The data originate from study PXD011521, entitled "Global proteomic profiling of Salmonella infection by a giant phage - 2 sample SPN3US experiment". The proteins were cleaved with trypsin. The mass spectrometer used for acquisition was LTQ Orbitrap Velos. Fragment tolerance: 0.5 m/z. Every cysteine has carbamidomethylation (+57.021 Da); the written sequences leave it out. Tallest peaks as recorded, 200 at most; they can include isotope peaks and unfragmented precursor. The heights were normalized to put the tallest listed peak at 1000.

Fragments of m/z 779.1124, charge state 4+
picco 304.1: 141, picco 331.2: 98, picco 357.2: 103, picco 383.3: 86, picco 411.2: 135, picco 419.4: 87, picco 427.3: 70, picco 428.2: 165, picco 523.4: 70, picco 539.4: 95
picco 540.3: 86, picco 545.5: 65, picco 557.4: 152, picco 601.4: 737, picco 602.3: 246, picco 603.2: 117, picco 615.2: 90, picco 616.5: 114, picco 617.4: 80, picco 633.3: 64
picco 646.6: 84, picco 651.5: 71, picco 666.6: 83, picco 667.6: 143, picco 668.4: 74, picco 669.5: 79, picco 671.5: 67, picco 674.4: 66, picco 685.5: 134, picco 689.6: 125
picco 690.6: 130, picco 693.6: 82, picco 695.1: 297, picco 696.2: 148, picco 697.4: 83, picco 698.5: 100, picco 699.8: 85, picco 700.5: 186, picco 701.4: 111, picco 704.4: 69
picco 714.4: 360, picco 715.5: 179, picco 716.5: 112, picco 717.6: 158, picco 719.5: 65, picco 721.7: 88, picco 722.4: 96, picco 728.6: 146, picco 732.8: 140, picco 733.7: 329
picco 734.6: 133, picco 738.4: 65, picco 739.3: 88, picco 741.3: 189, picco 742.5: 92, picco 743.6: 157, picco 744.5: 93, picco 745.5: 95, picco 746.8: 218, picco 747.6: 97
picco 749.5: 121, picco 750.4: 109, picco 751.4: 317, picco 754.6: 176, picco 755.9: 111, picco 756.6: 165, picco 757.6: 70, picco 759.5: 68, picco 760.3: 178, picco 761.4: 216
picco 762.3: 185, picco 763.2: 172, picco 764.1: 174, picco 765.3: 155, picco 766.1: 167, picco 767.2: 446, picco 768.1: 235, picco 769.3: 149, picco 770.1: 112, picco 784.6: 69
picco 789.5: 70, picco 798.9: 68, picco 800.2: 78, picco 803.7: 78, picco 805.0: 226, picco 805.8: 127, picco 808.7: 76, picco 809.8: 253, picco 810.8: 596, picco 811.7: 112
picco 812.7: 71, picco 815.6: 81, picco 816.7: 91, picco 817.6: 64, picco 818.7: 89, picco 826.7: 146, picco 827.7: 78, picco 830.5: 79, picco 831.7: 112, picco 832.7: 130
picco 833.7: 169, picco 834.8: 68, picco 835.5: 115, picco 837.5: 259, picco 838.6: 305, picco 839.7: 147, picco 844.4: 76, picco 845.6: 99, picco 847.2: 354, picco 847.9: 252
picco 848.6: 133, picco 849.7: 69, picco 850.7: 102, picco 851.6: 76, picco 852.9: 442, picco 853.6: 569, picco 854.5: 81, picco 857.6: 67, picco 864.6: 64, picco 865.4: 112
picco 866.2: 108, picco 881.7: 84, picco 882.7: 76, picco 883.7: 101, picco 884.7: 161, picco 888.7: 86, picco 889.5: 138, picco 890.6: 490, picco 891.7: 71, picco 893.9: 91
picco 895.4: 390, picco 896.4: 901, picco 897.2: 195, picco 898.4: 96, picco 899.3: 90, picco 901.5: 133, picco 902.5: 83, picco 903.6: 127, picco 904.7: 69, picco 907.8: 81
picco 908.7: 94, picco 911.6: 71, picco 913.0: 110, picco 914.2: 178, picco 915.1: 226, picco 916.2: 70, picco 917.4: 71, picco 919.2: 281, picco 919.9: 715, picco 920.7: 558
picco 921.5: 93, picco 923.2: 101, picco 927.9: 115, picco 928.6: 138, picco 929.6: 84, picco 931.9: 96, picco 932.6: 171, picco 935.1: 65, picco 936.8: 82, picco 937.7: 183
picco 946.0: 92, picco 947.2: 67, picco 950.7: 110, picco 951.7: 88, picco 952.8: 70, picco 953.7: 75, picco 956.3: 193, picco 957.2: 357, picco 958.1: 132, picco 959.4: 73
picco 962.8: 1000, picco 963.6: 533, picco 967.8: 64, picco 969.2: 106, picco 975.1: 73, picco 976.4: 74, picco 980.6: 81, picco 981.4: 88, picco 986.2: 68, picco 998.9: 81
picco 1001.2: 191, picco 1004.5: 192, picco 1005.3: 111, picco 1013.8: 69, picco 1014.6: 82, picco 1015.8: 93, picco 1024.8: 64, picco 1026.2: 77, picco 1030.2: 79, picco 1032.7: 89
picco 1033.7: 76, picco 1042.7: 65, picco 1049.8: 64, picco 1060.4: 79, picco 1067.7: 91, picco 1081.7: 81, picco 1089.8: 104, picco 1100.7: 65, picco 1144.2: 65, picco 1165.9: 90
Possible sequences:
* LNEAEQVMDM[Oxidation]FGDHFGLNIVHVPAEER (60%)
* LNEAEQVM[Oxidation]DMFGDHFGLNIVHVPAEER (40%)
The doubt is over which residue is modified.
Peak identities for the leading candidate: 304.1 is y2, 357.2 is b3, 428.2 is b4, 557.4 is b5, 601.4 is y5, 602.3 is y5 isotope, 700.5 is y6, 701.4 is y6 isotope, 733.7 is y19 3+, 810.8 is y21 3+, 837.5 is y7, 838.6 is b22 3+, 895.4 is y16 2+, 896.4 is y23 3+, 962.8 is y25 3+, 969.2 is y17 2+, 1042.7 is y18 2+